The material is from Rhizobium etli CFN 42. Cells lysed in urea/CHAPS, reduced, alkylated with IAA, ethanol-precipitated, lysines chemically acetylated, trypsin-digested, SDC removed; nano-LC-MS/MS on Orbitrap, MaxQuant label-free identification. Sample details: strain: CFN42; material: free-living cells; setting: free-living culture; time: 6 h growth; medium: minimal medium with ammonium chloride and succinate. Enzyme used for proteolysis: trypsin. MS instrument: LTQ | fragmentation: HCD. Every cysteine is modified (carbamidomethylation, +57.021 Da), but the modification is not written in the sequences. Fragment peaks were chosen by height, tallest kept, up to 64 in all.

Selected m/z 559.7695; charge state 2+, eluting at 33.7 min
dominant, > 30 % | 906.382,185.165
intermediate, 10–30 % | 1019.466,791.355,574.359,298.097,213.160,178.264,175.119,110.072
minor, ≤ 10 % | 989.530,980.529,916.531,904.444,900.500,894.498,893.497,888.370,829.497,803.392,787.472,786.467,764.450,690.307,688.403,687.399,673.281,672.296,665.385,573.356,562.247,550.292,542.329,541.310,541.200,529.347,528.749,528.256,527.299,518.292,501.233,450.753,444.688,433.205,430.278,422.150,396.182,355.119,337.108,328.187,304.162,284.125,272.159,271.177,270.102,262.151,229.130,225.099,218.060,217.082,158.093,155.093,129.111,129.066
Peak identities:
m/z 158.093: y1-NH3
m/z 175.119: y1
m/z 185.165: a2
m/z 213.160: b2
m/z 217.082: internal DT
m/z 304.162: y2
m/z 328.187: b3
m/z 396.182: y6^2
m/z 433.205: y3
m/z 444.688: y7-H2O^2
m/z 501.233: y8-H2O^2
m/z 562.247: y4
m/z 672.296: y5-H2O
m/z 673.281: y5-NH3
m/z 690.307: y5
m/z 791.355: y6
m/z 888.370: y7-H2O
m/z 906.382: y7
m/z 1019.466: y8
Candidate: VIDTQEEER - 99%
Mods: none
Calculated mass: 1117.5251 Da
Error: -0.6 ppm
Intensity explained: 56%
Bonds covered: 8 of 8
Protein match: histidine kinase (mctS, Q2K1K2)
Species: Rhizobium etli
Precursor neutral mass: 1117.524 Da